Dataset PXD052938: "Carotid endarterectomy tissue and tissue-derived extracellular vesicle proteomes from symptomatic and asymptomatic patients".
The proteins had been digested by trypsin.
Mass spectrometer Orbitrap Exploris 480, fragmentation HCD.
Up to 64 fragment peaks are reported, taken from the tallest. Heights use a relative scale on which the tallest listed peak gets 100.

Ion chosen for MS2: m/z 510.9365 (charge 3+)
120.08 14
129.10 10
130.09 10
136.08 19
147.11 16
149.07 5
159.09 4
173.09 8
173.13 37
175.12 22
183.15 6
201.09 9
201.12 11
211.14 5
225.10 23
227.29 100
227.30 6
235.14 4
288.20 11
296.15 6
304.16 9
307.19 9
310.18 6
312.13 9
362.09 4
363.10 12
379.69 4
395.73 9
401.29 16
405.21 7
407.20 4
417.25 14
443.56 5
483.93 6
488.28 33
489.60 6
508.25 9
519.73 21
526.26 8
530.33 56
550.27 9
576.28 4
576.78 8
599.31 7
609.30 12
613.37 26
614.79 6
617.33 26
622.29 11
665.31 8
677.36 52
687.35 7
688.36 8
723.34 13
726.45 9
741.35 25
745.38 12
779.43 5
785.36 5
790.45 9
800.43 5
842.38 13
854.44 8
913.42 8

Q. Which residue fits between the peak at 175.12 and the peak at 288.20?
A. Taking the difference yields 113.08, in agreement with leucine or isoleucine (L/I), residue mass 113.08.

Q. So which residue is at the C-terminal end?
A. Arginine, i.e. R.

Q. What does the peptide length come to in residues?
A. 13 residues long.

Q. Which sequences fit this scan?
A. SHSLTTNIM[Oxidation]EILR
Certainty: very strong, 99%

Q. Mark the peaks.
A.
* 175.12 = y(1)
* 225.10 = b(2)
* 288.20 = y(2)
* 312.13 = b(3)
* 395.73 = y(6)++
* 401.29 = y(3)
* 407.20 = b(4)-H2O
* 489.60 = precursor-CH4SO+++
* 508.25 = b(5)-H2O
* 526.26 = b(5)
* 530.33 = y(4)
* 609.30 = b(6)-H2O
* 613.37 = y(5)-CH4SO
* 677.36 = y(5)
* 723.34 = b(7)-H2O
* 726.45 = y(6)-CH4SO
* 741.35 = b(7)
* 790.45 = y(6)
* 854.44 = b(8)

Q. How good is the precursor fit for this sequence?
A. Computed m/z 510.9363, giving +0.3 ppm error.

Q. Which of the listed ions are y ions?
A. y1, y2, y3, y4, y5 and y6.

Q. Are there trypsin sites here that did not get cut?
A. It has none.

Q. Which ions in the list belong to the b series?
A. b2, b3, b5, b7 and b8.